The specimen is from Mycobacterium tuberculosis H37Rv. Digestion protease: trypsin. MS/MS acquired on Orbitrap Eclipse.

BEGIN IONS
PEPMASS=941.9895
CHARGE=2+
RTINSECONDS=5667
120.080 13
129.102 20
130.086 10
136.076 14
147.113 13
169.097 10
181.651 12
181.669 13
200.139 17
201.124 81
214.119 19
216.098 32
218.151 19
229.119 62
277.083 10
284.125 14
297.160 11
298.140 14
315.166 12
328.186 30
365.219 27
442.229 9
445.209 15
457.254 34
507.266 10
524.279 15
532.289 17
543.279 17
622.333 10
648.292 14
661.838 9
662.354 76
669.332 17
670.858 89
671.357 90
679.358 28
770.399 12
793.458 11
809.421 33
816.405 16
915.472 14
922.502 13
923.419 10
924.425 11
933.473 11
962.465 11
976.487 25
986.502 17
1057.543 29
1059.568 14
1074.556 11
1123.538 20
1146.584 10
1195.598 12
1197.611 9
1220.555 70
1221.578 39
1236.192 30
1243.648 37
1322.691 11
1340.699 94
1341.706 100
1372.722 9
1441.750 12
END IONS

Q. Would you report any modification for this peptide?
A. Nope.

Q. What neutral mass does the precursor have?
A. The value is 1881.964 Da, the product of (m/z − 1.00728) and 2.

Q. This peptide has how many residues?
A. Residues: 17.

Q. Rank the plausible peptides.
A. DLVNTPPSHLFPAEFAK
Assignment confidence: 0.99

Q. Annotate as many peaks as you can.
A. y1 = 147.113, y2 = 218.151, y3 = 365.219, y6 = 662.354, y7 = 809.421, y8 = 922.502, y9 = 1059.568, y10 = 1146.584, y11 = 1243.648, y11++ = 622.333, y12 = 1340.699, y12++ = 670.858, y13 = 1441.750, b2 = 229.119, b3 = 328.186, b4 = 442.229, b5 = 543.279, b10 = 1074.556, y1-H2O = 129.102, y1-NH3 = 130.086, y2-H2O = 200.139, y12-H2O = 1322.691, y12-H2O++ = 661.838, b10-NH3 = 1057.543, a2 = 201.124, p-NH3++ = 933.473, int(PA) = 169.097, int(VN) = 214.119, int(NT) = 216.098, int(PAE) = 298.140, int(VNT) = 315.166, int(FPAE) = 445.209, int(PPSHL) = 532.289, int(PPSHLF) = 679.358, imm. F = 120.080, y12++ iso1 = 671.357, y12 iso1 = 1341.706

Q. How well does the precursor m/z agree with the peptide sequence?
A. Referenced to the computed m/z of 941.9885, the error is +1.0 ppm.

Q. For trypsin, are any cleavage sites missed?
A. No, none.

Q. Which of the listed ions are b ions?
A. b2, b3, b4, b5 and b10.